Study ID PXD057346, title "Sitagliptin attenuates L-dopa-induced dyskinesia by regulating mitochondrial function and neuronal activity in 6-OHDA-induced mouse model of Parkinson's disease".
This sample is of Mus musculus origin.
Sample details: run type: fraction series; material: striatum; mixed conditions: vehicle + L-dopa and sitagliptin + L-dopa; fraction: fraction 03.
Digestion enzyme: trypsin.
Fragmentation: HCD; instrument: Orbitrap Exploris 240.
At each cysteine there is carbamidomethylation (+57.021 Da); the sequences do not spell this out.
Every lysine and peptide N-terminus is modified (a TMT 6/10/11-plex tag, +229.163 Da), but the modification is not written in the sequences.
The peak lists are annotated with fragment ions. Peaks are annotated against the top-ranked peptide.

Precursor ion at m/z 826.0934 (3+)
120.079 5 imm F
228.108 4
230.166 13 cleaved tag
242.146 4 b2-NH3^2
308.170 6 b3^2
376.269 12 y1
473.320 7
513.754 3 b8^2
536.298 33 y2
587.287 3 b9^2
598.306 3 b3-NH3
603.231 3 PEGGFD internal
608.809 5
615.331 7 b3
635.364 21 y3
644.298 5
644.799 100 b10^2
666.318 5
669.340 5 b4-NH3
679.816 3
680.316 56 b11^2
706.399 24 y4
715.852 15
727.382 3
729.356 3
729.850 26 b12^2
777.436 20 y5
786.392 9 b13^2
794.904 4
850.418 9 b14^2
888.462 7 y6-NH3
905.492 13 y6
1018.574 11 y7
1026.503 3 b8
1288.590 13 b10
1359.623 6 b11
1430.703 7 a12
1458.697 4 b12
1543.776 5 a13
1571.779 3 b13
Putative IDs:
* NRDAPEGGFDAVLQAAVCK (0.99)
Modified residues: only the fixed ones | Monoisotopic mass: 2475.2946 Da | Share of listed intensity explained: 89% | Bonds covered: 12 of 18 | Source protein: Integrin beta-5 (Itgb5, O70309) | Protein positions: 242-260 | Precursor neutral mass: 2475.258 Da